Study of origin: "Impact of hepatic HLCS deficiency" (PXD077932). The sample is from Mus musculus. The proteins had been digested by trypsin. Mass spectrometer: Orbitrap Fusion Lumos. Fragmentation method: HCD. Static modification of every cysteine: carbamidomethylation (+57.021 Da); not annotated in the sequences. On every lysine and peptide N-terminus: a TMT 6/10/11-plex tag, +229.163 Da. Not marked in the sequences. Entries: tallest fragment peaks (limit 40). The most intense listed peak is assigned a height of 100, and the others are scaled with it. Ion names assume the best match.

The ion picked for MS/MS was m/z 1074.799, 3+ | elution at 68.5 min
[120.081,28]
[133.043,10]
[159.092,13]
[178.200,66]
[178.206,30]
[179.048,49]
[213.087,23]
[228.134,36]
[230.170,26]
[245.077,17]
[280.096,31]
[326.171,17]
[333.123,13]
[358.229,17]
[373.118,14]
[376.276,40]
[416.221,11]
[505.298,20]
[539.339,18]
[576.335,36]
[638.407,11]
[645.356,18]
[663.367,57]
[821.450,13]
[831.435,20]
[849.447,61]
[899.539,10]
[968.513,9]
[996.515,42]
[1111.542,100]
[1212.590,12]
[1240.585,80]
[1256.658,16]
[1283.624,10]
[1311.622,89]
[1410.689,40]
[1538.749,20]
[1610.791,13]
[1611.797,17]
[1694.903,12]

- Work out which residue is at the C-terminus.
  C = cysteine.

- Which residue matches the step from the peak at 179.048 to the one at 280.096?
  Measured gap 101.048 versus residue mass 101.048: a match to threonine (T).

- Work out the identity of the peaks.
  1111.542 -> b7; 1311.622 -> b9; 1240.585 -> b8; 849.447 -> b5; 663.367 -> b4; 179.048 -> y1; 996.515 -> b6; 1410.689 -> b10; 228.134 -> int VQ; 576.335 -> b3; 280.096 -> y2; 120.081 -> immonium F; 230.170 -> cleaved tag; 213.087 -> int PD; 1538.749 -> b11; 831.435 -> b5-H2O; 505.298 -> b2; 645.356 -> b4-H2O; 358.229 -> b1; 245.077 -> int DE; 326.171 -> int PDI; 373.118 -> int CPD; 821.450 -> a5; 333.123 -> y3-H2O; 159.092 -> immonium W; 1212.590 -> a8; 1283.624 -> a9; 133.043 -> immonium C(cam)

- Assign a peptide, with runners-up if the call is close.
  QFASWFDEAVQCPDIGEANAM(+15.99)CVATC (confidence 95%)